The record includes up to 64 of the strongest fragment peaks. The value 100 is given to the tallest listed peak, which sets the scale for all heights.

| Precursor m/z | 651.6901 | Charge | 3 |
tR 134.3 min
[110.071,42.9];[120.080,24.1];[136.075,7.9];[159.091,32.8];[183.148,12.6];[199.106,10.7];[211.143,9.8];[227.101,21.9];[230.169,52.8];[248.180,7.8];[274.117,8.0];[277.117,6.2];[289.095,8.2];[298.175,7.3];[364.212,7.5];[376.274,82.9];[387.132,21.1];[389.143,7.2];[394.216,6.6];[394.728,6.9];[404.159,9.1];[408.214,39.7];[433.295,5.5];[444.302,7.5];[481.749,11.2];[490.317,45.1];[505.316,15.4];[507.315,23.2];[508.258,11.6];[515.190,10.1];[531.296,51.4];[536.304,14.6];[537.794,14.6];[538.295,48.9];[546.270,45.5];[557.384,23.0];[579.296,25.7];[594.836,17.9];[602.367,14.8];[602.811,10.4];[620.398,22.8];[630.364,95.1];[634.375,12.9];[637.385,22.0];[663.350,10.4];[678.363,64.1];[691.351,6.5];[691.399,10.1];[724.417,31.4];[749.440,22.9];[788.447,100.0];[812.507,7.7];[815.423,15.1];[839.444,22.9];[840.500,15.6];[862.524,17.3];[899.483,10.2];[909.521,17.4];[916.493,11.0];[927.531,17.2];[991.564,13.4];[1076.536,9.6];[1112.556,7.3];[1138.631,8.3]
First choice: [TMT6plex]-YDAVHFEIELMK[TMT6plex] (0.99)
Formula: C85[13C]8H143N17[15N]2O24S; Calculated mass: 1952.0483 Da; Precursor mass error: +0.1 ppm; Explained intensity: 39%; Bond coverage: 10 of 11; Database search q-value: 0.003; Observed mass: 1952.048 Da; Order not shown by the fragments: Y1-D2
Fragment ions:
m/z 110.071: immonium H
m/z 120.080: immonium F
m/z 136.075: immonium Y
m/z 230.169: intact tag
m/z 376.274: y1
m/z 408.214: b5²⁺
m/z 481.749: b6²⁺
m/z 507.315: y2
m/z 508.258: b2
m/z 546.270: b7²⁺
m/z 579.296: b3
m/z 602.811: b8²⁺
m/z 620.398: y3
m/z 678.363: b4
m/z 749.440: y4
m/z 815.423: b5
m/z 862.524: y5
m/z 991.564: y6
m/z 1138.631: y7

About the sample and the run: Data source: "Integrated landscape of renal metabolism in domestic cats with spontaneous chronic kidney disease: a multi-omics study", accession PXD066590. Sample origin: Felis catus. Sample details: material: kidney cortex. The proteins underwent trypsin digestion. Instrument for these spectra: Orbitrap Fusion Lumos.